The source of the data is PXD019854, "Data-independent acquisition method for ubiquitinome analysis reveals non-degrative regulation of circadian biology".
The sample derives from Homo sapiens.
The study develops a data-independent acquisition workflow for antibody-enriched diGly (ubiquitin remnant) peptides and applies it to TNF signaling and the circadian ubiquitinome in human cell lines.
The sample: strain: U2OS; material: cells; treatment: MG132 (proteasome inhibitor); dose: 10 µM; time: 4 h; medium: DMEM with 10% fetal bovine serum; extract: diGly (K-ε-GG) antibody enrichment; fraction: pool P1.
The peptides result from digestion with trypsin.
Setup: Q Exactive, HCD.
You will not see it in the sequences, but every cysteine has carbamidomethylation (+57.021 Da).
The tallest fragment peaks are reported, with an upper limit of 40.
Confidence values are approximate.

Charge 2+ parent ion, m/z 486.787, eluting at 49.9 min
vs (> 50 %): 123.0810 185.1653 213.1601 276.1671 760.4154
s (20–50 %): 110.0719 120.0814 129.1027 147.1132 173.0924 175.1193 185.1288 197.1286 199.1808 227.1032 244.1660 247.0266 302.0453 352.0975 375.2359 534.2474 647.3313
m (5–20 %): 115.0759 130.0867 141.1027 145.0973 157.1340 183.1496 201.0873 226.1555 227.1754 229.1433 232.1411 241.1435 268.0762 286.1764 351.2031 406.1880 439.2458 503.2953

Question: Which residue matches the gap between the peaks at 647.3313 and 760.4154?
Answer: Peak-to-peak difference 113.0841; matches leucine or isoleucine (L/I), residue mass 113.0841.

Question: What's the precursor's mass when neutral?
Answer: Neutral mass: 971.559 Da; formula: (m/z − 1.00728) × 2.

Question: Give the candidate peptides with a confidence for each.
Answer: VIIIQACR
Match probability: 99%

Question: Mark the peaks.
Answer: {"a2": 185.1653, "y6": 760.4154, "b2": 213.1601, "y1": 175.1193, "y5": 647.3313, "y4": 534.2474, "y3": 406.1880}

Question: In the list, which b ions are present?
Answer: b2.

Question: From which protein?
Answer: Caspase-1 (CASP1, P29466), residues 279 to 286.